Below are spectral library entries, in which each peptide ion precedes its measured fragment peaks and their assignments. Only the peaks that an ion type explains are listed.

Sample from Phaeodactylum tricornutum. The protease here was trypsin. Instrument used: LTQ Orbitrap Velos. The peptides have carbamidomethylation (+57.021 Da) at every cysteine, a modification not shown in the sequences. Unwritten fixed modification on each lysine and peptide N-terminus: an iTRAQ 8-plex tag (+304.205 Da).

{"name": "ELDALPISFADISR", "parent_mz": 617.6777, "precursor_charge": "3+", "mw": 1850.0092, "masses": [733.400, 795.398, 1005.536, 662.363, 846.484, 183.149, 908.483, 434.253, 708.366, 375.235, 561.299, 211.144, 705.405, 818.490, 503.271, 547.336, 298.176, 490.262, 175.119, 280.166, 421.171, 987.528, 207.113, 229.118, 631.308, 305.211, 777.390, 262.151, 245.124, 334.139, 235.108, 358.207, 201.123, 644.353, 494.270, 778.379, 406.261, 158.093, 473.232, 519.341, 300.155], "heights": [100.0, 83.4, 77.7, 75.2, 55.7, 45.0, 21.9, 21.8, 21.0, 19.8, 18.9, 12.9, 10.3, 9.9, 9.2, 8.9, 8.5, 8.2, 7.8, 6.1, 4.7, 4.6, 4.5, 4.0, 3.6, 3.4, 3.1, 3.1, 2.5, 2.4, 2.3, 1.9, 1.9, 1.9, 1.7, 1.6, 1.4, 1.4, 1.4, 1.4, 1.2], "label": ["b4", "y7", "y9", "b3", "b5", "LP-CO internal", "y8", "b1", "y6", "y3", "y5", "LP internal", "a4", "a5", "y9++", "b2", "PIS internal", "y4", "y1", "PIS-H2O internal", "SFAD internal", "y9-H2O", "SF-CO internal", "LD internal", "PISFAD internal", "intact tag", "y7-H2O", "y2", "y2-NH3", "FAD internal", "SF internal", "y3-NH3", "IS internal", "b3-H2O", "y9-H2O++", "y7-NH3", "a1", "y1-NH3", "y4-NH3", "a2", "LDA internal"]}
Assignment confidence: 99%

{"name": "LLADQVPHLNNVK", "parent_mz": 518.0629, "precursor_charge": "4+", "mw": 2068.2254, "masses": [418.293, 451.315, 563.336, 760.428, 531.376, 769.929, 734.411, 612.870, 845.498, 1125.665, 602.415, 703.408, 668.387, 244.093, 514.809, 554.824, 891.553, 589.844, 717.443, 676.898, 235.119, 315.130, 778.471, 576.289, 944.570, 187.071, 725.902, 550.383, 390.295, 300.156, 675.353, 101.071, 646.387, 551.315, 462.242, 185.129, 207.125, 157.133], "heights": [100.0, 90.5, 72.4, 47.9, 46.9, 29.0, 20.7, 15.8, 14.1, 13.8, 13.7, 13.4, 12.4, 11.9, 10.9, 10.3, 10.2, 10.0, 9.9, 9.8, 9.8, 9.5, 9.4, 9.4, 8.1, 6.8, 6.6, 6.3, 5.9, 5.5, 4.7, 4.6, 4.4, 4.2, 3.6, 3.5, 3.4, 3.3], "label": ["b1", "y1", "y7++", "b11++", "b2", "y11++", "y10++", "y8++", "b5", "y7", "b3", "b10++", "y9-NH3++", "DQ internal", "y6++", "y7-NH3++", "y5", "b8++", "b4", "y9++", "PH internal", "ADQ internal", "y4", "PHLNN internal", "b6", "AD internal", "y10-NH3++", "y2", "a1", "LAD internal", "PHLNNV internal", "immonium Q", "b9++", "y12+++", "QVPH internal", "LA internal", "PH-CO internal", "LA-CO internal"]}
Assignment confidence: 99%